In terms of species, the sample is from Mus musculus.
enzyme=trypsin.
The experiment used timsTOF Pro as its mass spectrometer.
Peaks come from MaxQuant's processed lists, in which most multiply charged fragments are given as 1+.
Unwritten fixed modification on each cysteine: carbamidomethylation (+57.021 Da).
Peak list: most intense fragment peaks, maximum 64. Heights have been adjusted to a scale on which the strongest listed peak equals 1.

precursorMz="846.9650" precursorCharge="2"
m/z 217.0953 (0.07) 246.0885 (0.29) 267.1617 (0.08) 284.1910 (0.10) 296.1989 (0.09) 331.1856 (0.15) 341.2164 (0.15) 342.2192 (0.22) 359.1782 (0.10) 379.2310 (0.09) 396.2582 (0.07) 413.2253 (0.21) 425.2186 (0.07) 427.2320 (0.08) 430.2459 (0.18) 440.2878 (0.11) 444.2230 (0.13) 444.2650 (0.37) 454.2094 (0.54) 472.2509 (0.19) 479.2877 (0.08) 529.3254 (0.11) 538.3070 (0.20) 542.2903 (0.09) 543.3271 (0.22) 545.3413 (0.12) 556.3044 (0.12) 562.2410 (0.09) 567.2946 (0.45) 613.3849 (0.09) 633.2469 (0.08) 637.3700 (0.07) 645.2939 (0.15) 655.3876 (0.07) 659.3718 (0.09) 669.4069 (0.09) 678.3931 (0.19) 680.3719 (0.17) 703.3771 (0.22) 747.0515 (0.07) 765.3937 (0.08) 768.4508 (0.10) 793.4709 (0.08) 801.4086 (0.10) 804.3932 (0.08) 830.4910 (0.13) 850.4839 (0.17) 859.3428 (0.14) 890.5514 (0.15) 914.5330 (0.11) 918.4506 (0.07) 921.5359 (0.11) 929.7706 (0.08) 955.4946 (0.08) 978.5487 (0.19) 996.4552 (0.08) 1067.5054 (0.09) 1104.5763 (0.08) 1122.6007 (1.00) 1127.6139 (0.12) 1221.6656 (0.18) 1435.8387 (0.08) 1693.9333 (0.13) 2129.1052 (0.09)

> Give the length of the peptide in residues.
It has 17 residues.

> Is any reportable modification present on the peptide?
No, none.

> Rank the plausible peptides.
* MGGLLVGSGAGLLIFCK (99%)

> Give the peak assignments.
246.09 is b3, 341.22 is int(GGLL), 359.18 is b4, 444.27 is a5, 454.21 is y3, 472.25 is b5, 567.29 is y4, 659.37 is y13-NH3^2, 680.37 is y5, 793.47 is y6, 850.48 is y7, 921.54 is y8, 978.55 is y9, 1104.58 is y11-H2O, 1122.60 is y11, 1221.67 is y12

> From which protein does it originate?
Cilia- and flagella-associated protein 52 (Cfap52, Q5F201), residues 261 to 277.

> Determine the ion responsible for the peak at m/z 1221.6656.
m/z: 1221.6656 | Ion: y12 | Description: the last 12 residues (VGSGAGLLIFCK), charge 1+